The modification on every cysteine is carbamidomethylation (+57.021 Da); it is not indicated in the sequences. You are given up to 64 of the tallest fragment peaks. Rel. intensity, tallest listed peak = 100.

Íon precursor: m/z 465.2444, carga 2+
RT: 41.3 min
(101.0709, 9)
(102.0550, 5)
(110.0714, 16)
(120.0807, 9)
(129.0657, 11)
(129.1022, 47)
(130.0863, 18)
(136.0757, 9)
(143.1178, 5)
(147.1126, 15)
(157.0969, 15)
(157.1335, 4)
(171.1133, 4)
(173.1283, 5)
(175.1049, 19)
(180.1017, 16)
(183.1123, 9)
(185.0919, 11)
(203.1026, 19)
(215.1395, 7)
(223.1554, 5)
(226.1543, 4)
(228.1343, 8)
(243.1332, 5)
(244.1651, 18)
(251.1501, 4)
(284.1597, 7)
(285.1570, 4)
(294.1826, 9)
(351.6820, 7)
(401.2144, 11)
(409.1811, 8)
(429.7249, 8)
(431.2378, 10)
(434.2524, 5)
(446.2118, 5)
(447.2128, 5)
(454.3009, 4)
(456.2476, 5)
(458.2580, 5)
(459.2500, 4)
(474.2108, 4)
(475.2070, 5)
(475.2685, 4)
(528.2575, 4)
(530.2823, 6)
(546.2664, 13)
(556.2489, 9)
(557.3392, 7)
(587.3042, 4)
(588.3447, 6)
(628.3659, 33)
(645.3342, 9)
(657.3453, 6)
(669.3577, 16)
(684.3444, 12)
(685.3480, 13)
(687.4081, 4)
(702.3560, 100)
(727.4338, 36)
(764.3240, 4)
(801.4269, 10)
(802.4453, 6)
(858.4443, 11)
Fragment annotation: 147.1126 (y1), 294.1826 (y2), 431.2378 (y3), 546.2664 (y4), 645.3342 (y5), 702.3560 (y6), 351.6820 (y6^2), 801.4269 (y7), 401.2144 (y7^2), 858.4443 (y8), 429.7249 (y8^2), 129.0657 (b2), 228.1343 (b3), 285.1570 (b4), 129.1022 (y1-H2O), 130.0863 (y1-NH3), 528.2575 (y4-H2O), 684.3444 (y6-H2O), 101.0709 (a2), 157.0969 (internal GV), 409.1811 (internal GVDH), 110.0714 (imm(H)), 120.0807 (imm(F))
Potential peptides:
#1 AGVGVDHFK (near certain)
Modified residues: none
Theoretical neutral mass: 928.4767 Da
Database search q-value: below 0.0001
Observed mass: 928.474 Da

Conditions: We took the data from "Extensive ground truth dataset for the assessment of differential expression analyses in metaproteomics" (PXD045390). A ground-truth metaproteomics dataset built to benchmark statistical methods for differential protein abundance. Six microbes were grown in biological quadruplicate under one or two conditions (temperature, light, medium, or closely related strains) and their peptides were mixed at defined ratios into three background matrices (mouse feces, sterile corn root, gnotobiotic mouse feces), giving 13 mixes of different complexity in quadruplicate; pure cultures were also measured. The digestion used trypsin. Instrument: Orbitrap Exploris 480, HCD.